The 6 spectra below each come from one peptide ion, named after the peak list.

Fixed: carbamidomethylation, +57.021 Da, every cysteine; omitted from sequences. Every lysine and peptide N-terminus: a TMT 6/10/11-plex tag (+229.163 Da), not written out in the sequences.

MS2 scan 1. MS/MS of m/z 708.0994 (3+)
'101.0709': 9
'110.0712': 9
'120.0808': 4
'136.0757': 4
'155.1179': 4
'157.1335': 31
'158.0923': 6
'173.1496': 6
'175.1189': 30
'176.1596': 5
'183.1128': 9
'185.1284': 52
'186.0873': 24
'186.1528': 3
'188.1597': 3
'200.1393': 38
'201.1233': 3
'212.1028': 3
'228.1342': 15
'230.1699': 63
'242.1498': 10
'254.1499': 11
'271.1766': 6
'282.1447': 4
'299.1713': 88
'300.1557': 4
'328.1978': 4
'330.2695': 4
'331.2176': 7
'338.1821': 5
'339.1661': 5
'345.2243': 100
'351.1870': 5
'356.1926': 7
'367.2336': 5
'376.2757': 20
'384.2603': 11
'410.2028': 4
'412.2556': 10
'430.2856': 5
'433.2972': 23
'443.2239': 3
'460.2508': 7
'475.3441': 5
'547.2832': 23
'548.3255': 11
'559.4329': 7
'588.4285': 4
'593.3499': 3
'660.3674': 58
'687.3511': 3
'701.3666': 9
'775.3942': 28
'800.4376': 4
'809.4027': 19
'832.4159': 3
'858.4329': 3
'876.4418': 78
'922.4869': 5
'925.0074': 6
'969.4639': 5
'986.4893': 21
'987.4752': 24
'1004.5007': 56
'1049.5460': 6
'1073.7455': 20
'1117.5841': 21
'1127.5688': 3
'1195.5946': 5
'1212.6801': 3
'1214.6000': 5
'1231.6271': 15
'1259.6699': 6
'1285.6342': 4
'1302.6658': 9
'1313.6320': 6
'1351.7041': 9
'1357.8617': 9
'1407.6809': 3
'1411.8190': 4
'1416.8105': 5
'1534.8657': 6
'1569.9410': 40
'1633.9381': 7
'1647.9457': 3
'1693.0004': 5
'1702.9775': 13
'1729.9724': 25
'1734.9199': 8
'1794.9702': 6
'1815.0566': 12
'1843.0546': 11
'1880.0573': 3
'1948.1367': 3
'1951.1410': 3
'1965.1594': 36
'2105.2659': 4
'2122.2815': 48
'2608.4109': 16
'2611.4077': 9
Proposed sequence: TVYNLNDKQIVK
Estimated probability: 90%
Next best: none found
Precursor mass error: -0.1 ppm
Source protein: DNA ligase 3 (LIG3, P49916)
Measured neutral mass: 2121.276 Da
Interpreted peaks:
  101.0709 imm Q
  136.0757 imm Y
  230.1699 tag ion
  331.2176 b1+
  376.2757 y1+
  430.2856 b2+
  475.3441 y2+
  588.4285 y3+
  593.3499 b3+
  1049.5460 b7+
  1073.7455 y5+
  1534.8657 b9+
  1647.9457 b10+
  1693.0004 y10+
  2122.2815 precursor+

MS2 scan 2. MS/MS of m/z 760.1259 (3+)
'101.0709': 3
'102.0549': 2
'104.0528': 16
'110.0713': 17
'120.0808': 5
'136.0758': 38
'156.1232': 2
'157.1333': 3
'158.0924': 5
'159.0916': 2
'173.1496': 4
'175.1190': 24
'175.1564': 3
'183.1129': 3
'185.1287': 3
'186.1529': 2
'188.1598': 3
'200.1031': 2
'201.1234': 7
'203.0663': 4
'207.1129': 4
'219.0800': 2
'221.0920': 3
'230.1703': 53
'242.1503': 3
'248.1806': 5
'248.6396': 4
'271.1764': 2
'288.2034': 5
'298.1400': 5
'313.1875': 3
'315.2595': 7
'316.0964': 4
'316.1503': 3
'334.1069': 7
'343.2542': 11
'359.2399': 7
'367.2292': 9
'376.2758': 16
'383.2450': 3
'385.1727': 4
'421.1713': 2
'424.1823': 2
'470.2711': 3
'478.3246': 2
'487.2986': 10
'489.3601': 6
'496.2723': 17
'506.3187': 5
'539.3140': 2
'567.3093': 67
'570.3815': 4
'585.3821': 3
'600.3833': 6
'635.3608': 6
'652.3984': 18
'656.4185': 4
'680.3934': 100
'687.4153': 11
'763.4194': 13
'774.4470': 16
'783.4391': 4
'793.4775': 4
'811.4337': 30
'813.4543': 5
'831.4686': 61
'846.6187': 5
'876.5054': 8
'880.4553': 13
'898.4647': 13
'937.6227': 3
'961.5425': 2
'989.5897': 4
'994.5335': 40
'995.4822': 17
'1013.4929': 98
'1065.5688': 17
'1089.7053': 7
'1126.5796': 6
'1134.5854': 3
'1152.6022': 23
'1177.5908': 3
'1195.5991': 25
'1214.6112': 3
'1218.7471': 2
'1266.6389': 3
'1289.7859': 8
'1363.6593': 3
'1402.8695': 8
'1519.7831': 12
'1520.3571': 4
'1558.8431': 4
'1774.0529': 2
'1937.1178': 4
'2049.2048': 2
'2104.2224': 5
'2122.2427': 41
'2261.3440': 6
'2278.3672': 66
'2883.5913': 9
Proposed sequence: LYEQILAENEKLK
Estimated probability: 90%
Next best: none found
Precursor mass error: +0.3 ppm
Source protein: Protein phosphatase 1 regulatory subunit 12A (PPP1R12A, O14974)
Measured neutral mass: 2277.356 Da
Interpreted peaks:
  101.0709 imm Q
  102.0549 imm E
  136.0758 imm Y
  230.1703 tag ion
  315.2595 a1+
  343.2542 b1+
  376.2758 y1+
  478.3246 a2+
  489.3601 y2+
  506.3187 b2+
  635.3608 b3+
  763.4194 b4+
  846.6187 y3+
  876.5054 b5+
  989.5897 b6+
  1089.7053 y5+
  1218.7471 y6+
  1289.7859 y7+
  1402.8695 y8+
  2278.3672 precursor+

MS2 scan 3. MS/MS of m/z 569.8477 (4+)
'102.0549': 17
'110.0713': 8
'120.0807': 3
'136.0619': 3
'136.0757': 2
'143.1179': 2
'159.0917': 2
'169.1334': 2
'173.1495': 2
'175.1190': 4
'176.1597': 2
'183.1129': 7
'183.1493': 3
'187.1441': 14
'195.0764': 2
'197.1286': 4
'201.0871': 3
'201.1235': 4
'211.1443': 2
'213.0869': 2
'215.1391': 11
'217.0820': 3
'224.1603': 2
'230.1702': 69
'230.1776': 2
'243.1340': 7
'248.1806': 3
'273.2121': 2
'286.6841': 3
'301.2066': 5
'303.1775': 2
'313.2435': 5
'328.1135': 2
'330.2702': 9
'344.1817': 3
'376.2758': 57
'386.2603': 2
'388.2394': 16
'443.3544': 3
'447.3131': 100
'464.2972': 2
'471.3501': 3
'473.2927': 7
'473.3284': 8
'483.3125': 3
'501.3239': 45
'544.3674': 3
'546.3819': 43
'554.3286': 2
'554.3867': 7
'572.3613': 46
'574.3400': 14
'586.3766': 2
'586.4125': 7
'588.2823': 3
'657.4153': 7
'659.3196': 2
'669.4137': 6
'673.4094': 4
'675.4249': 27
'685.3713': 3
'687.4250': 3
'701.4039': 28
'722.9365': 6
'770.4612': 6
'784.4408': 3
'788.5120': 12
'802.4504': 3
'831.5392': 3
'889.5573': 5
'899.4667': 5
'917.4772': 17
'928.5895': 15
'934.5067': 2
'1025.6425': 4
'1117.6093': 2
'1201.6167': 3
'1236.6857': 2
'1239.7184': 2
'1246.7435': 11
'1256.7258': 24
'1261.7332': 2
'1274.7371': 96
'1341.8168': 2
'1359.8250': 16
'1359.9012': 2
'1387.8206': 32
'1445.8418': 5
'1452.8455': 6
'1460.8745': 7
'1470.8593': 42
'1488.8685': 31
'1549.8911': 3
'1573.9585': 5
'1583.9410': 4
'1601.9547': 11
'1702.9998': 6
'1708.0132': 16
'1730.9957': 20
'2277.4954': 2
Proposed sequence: ASLAETDKITLEVAK
Estimated probability: 99%
Next best: none found
Precursor mass error: +0.4 ppm
Source protein: V-type proton ATPase catalytic subunit A (ATP6V1A, P38606)
Measured neutral mass: 2275.362 Da
Interpreted peaks:
  102.0549 imm E
  183.1129 internal-SL-H2O
  187.1441 internal-IT-CO
  197.1286 internal-IT-H2O
  201.0871 internal-AE
  201.1235 internal-SL
  215.1391 internal-IT
  217.0820 internal-TD
  224.1603 y2++
  230.1702 tag ion
  243.1340 internal-LE
  273.2121 a1+
  301.2066 b1+
  344.1817 internal-TLE
  376.2758 y1+
  388.2394 b2+
  443.3544 internal-KI-CO
  447.3131 y2+
  471.3501 internal-KI
  473.2927 internal-DK
  473.3284 a3+
  483.3125 b3-H2O+
  501.3239 b3+
  544.3674 a4+
  546.3819 y3+
  572.3613 b4+
  574.3400 internal-TDK
  586.3766 internal-DKI
  657.4153 y4-H2O+
  673.4094 a5+
  675.4249 y4+
  687.4250 internal-TDKI
  701.4039 b5+
  784.4408 b6-H2O+
  788.5120 y5+
  802.4504 b6+
  889.5573 y6+
  899.4667 b7-H2O+
  917.4772 b7+
  1246.7435 a8+
  1256.7258 b8-H2O+
  1274.7371 b8+
  1359.8250 a9+
  1359.9012 y8+
  1387.8206 b9+
  1460.8745 a10+
  1470.8593 b10-H2O+
  1488.8685 b10+
  1573.9585 a11+
  1583.9410 b11-H2O+
  1601.9547 b11+
  1702.9998 a12+
  1730.9957 b12+

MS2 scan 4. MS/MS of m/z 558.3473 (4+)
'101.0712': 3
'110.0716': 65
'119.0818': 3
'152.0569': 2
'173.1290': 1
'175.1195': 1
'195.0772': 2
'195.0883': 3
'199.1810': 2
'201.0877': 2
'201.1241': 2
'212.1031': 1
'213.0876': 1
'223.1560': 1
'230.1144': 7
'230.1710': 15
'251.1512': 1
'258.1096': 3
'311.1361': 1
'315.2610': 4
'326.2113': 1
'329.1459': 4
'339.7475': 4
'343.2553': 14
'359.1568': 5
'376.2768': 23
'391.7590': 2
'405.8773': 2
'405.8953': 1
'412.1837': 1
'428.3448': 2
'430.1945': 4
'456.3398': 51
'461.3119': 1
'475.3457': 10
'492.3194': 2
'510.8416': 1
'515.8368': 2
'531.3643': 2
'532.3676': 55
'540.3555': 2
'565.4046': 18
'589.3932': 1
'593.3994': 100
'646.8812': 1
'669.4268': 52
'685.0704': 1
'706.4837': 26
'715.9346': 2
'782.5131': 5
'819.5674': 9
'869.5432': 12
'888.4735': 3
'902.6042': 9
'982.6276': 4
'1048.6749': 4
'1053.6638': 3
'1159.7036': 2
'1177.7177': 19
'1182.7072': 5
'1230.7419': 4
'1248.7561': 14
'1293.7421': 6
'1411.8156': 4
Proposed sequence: ILHLLTQEALSIHGVK
Estimated probability: 99%
Next best: none found
Precursor mass error: -0.6 ppm
Source protein: Delta-1-pyrroline-5-carboxylate synthase (ALDH18A1, P54886)
Measured neutral mass: 2229.360 Da
Interpreted peaks:
  101.0712 imm Q
  110.0716 imm H
  173.1290 internal-LS-CO
  195.0883 internal-HG
  201.0877 internal-EA
  201.1241 internal-LS
  212.1031 internal-TQ-H2O
  223.1560 internal-LH-CO
  230.1144 internal-TQ
  230.1710 tag ion
  251.1512 internal-LH
  258.1096 internal-QE
  311.1361 internal-QEA-H2O
  315.2610 a1+
  329.1459 internal-QEA
  343.2553 b1+
  359.1568 internal-TQE
  376.2768 y1+
  391.7590 y5++
  428.3448 a2+
  430.1945 internal-TQEA
  456.3398 b2+
  475.3457 y2+
  515.8368 b7-H2O++
  532.3676 y3+
  565.4046 a3+
  593.3994 b3+
  646.8812 y10-H2O++
  669.4268 y4+
  706.4837 b4+
  715.9346 b11-H2O++
  782.5131 y5+
  819.5674 b5+
  869.5432 y6+
  902.6042 b6-H2O+
  982.6276 y7+
  1048.6749 b7+
  1053.6638 y8+
  1159.7036 b8-H2O+
  1177.7177 b8+
  1182.7072 y9+
  1230.7419 b9-H2O+
  1248.7561 b9+
  1293.7421 y10-NH3+
  1411.8156 y11+

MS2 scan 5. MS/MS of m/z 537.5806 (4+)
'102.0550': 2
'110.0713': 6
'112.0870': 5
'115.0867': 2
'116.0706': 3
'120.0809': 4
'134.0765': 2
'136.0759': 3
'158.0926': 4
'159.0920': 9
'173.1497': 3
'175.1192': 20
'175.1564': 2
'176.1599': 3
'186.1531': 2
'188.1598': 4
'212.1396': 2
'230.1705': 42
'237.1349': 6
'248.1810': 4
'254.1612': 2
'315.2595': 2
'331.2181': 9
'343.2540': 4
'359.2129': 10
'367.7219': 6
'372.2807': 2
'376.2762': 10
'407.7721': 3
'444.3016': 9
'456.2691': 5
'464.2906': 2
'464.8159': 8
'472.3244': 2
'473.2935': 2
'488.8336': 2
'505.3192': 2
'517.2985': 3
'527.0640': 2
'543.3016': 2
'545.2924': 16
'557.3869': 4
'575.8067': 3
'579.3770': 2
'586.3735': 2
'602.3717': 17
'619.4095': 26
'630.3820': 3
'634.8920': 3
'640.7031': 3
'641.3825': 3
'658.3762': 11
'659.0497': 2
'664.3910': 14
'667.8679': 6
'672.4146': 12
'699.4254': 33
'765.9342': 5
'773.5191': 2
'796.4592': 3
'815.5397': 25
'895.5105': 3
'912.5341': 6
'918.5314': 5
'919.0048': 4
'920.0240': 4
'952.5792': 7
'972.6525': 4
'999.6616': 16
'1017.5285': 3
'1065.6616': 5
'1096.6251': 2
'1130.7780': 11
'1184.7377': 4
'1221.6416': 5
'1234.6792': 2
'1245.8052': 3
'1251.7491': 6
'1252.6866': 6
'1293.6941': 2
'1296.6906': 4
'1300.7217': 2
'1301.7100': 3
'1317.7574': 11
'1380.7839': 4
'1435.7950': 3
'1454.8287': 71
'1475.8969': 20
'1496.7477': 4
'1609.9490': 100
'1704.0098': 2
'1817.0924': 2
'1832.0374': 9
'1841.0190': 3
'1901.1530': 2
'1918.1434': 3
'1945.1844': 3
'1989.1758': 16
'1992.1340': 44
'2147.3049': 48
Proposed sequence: TLLDTEDKLKGAR
Estimated probability: 90%
Next best: none found
Precursor mass error: +0.1 ppm
Source protein: CAP-Gly domain-containing linker protein 1 (CLIP1, P30622)
Measured neutral mass: 2146.293 Da
Interpreted peaks:
  102.0550 imm E
  112.0870 imm R-NH3
  158.0926 y1-NH3+
  175.1192 y1+
  230.1705 tag ion
  331.2181 b1+
  444.3016 b2+
  557.3869 b3+
  672.4146 b4+
  773.5191 y5+
  1017.5285 b7+
  1130.7780 y6+
  1245.8052 y7+
  1475.8969 y9+
  1704.0098 y11+
  1817.0924 y12+
  2147.3049 precursor+

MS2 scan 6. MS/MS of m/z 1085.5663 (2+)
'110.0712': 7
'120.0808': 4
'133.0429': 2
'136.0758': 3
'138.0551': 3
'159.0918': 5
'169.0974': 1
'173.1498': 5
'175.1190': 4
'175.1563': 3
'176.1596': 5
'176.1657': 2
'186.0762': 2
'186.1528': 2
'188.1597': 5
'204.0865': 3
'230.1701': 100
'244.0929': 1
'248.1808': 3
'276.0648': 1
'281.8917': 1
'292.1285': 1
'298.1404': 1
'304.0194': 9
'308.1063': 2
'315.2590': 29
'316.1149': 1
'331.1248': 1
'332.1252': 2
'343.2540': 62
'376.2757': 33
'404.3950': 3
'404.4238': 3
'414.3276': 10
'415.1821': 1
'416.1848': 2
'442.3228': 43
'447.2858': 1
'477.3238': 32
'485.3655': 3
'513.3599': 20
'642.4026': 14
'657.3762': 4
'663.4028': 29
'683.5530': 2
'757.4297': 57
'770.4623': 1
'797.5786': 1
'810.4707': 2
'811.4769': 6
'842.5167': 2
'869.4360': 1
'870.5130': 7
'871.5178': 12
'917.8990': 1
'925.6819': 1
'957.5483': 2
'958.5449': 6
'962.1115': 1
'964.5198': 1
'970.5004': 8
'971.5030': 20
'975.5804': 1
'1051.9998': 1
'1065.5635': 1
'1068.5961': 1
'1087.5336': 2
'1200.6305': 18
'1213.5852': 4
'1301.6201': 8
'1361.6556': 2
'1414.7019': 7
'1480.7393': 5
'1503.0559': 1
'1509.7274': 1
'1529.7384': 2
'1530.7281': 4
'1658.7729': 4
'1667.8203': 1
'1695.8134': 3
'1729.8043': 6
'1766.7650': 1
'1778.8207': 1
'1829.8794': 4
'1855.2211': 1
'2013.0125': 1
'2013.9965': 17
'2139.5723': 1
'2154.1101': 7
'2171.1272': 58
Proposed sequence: LVAEDLSQDCFWTK
Estimated probability: 99%
Next best: none found
Precursor mass error: -0.1 ppm
Source protein: Protein diaphanous homolog 1 (DIAPH1, O60610)
Measured neutral mass: 2169.118 Da
Interpreted peaks:
  120.0808 imm F
  133.0429 imm C(cam)
  159.0918 imm W
  230.1701 tag ion
  244.0929 internal-QD
  276.0648 internal-DC
  308.1063 internal-CF
  315.2590 a1+
  316.1149 internal-AED
  331.1248 internal-SQD
  343.2540 b1+
  376.2757 y1+
  414.3276 a2+
  415.1821 internal-VAED
  442.3228 b2+
  477.3238 y2+
  485.3655 a3+
  513.3599 b3+
  642.4026 b4+
  663.4028 y3+
  757.4297 b5+
  810.4707 y4+
  842.5167 a6+
  870.5130 b6+
  957.5483 b7+
  970.5004 y5+
  1200.6305 b9+
  1213.5852 y7+

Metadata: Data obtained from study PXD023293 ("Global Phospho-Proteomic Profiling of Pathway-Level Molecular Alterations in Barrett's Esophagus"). The sample is from Homo sapiens. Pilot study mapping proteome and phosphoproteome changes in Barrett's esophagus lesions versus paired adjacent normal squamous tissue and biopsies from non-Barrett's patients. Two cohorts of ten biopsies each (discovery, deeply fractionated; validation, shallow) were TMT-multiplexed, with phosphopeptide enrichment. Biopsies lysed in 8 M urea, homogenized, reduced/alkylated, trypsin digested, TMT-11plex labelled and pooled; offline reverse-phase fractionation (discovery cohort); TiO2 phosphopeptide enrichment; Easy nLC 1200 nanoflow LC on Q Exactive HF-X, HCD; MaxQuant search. The protease used was trypsin. Instrument = Q Exactive HF-X. Processing: isotope clusters collapsed and converted to charge 1; other peaks left as measured.